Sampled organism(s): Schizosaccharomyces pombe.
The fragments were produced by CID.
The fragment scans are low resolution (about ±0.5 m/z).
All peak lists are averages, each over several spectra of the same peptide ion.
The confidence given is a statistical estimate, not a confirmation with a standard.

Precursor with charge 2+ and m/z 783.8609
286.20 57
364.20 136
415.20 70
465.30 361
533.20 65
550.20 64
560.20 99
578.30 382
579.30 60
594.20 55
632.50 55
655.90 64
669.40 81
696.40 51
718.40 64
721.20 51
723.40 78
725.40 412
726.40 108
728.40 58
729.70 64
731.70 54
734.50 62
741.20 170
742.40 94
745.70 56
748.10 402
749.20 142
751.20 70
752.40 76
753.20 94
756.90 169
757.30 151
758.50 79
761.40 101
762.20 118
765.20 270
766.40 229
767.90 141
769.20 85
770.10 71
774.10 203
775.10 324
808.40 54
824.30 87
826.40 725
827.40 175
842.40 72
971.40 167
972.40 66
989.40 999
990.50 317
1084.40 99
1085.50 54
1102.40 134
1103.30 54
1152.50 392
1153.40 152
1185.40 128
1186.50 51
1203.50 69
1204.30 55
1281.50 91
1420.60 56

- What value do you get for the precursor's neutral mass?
  Evaluating 2 × (m/z − 1.00728) gives 1565.707 Da.

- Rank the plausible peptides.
  - LGDEYYTFLTGC[+57.0215]K [0.99]

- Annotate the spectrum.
  989.40 y8 or b8; 826.40 y7; 725.40 y6; 1152.50 y9; 578.30 y5; 465.30 y4; 775.10 prec-H2O 2+; 827.40 y7 13C; 741.20 b6; 971.40 b8-H2O; 1153.40 y9 13C; 364.20 y3; 1102.40 b9; 726.40 y6 13C; 560.20 b5-H2O; 1084.40 b9-H2O; 1281.50 y10; 824.30 b7-H2O; 723.40 b6-H2O; 842.40 b7; 415.20 b4; 1203.50 b10; 718.40 y12-H2O 2+; 550.20 a5; 579.30 y5 13C; 286.20 b3; 1420.60 b12; 1204.30 b10 13C; 808.40 y7-H2O; 1103.30 b9 13C

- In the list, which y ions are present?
  y3, y4, y5, y6, y7, y9 and y10.

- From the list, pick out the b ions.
  b3, b4, b6, b7, b9, b10 and b12.

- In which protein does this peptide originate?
  T-complex protein 1 subunit gamma (cct3, O74341), residues 353 to 365.

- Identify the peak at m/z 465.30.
  Assignment for m/z 465.30: y4, i.e. the last 4 residues (TGCK), charge 1+.